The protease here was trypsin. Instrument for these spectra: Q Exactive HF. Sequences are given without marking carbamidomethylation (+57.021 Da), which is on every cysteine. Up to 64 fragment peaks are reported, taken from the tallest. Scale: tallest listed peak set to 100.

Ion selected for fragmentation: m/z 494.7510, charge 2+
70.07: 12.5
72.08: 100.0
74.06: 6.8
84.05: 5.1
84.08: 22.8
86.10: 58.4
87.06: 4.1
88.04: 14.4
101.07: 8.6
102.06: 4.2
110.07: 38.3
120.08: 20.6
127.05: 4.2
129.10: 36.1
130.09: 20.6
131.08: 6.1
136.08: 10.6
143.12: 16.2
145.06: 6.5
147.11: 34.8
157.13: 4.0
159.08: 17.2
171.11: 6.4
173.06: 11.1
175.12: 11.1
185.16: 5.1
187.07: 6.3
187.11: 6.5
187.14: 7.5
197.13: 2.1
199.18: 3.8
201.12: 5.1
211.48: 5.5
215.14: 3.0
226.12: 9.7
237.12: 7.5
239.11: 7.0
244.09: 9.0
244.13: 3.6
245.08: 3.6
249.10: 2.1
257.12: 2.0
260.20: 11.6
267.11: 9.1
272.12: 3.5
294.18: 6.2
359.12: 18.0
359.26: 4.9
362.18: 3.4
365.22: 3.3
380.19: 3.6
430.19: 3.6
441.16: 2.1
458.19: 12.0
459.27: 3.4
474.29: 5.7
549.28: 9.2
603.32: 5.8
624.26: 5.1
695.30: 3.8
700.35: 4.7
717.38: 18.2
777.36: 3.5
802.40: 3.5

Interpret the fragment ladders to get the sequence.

Precursor record: m/z 494.7510 | charge 2+ | neutral mass 987.487 Da.

y-ion series, C-terminus onward, starting at 19.018 (water plus a proton):
y1 147.11: +128.09 = K
y2 260.20: +113.09 = L/I
y3 359.26: +99.06 = V
y4 474.29: +115.03 = D
y5 603.32: +129.03 = E
y6 717.38: +114.06 = N
Final y -> MH+: 271.11 = possibly D + R

b series, read from the N-terminus, beginning at a proton (1.007):
b2 173.06: +172.05 = possibly D + G
b3 272.12: +99.06 = V

Result: (172.05 Da)VNEDVLK, incomplete where a mass is shown. L is written for L/I.

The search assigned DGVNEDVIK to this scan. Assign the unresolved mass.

- DG: calculated 172.048, observed 172.05
Total: 987.487 Da calculated, 987.487 Da from the precursor.

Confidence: firm
Peak assignments: 72.08: imm. V, 84.05: imm. E-H2O, 84.08: imm. K-NH3, 86.10: imm. L/I, 87.06: imm. N, 88.04: a(1), 102.06: imm. E, 129.10: y(1)-H2O, 130.09: y(1)-NH3, 145.06: a(2), 147.11: y(1), 173.06: b(2), 244.09: int NE, 244.13: a(3), 245.08: int ED, 260.20: y(2), 272.12: b(3), 359.12: int NED, 359.26: y(3), 458.19: int VNED, 474.29: y(4), 603.32: y(5), 700.35: y(6)-NH3, 717.38: y(6)